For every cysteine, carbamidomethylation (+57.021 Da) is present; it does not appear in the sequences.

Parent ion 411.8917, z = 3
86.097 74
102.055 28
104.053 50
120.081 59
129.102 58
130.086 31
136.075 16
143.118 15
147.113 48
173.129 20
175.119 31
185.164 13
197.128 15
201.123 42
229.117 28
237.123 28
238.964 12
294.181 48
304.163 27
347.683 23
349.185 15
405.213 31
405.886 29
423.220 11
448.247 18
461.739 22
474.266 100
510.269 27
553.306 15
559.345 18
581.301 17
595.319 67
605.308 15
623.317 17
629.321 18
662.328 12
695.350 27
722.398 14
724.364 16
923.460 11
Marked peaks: 86.097 -> immonium L/I, 102.055 -> immonium E, 120.081 -> immonium F, 129.102 -> y1-18, 130.086 -> y1-17, 147.113 -> y1, 201.123 -> VE-28 internal, 229.117 -> VE internal, 294.181 -> y2, 347.683 -> b6-18^2, 405.213 -> y3-18, 405.886 -> parent-18^3, 423.220 -> y3, 461.739 -> b8-18^2, 510.269 -> b4-17, 553.306 -> y9^2, 581.301 -> b5-17, 695.350 -> b6-17, 923.460 -> b8-17
Candidate: QLREANVEFK
Certainty: highly likely, 90%
Modifications: none
Chemical formula: C54H88N16O17
Calculated monoisotopic mass: 1232.6513 Da
Intensity explained: 54%
Cleavages seen: 4 of 9
Source protein: Large ribosomal subunit protein uL10 (rplJ, A0ABM5M3K1)
Observed mass: 1232.653 Da
Order not shown by the fragments: L2-V7

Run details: The sample is from Bacillus atrophaeus ATCC 9372. The sample: strain: ATCC 9372; material: spores; extract: SDS-PAGE single band, trypsin digest. The peptides result from digestion with trypsin. Source instrument: Q Exactive HF.